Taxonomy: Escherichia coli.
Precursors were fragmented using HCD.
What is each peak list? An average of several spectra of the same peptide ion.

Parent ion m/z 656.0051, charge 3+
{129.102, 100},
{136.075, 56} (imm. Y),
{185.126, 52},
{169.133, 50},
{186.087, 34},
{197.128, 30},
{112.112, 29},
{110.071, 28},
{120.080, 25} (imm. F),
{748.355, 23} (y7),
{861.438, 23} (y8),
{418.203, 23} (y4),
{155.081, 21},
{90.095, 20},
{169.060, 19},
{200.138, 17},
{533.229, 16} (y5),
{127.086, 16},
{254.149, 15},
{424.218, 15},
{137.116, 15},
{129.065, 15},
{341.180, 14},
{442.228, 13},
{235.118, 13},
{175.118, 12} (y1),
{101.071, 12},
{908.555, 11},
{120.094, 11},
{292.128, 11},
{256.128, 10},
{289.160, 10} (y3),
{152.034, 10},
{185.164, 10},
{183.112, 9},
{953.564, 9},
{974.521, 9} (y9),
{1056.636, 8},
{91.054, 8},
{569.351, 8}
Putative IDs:
1. TK[+8.0142]FESEVYILSKDEGGR - 90%
Modifications: a heavy SILAC label on K2
Chemical formula: C80[13C]6H136N20[15N]2O30
Explained intensity: 24%
Cleavages seen: 7 of 16
Order not shown by the fragments: T1-Y8, S11-K12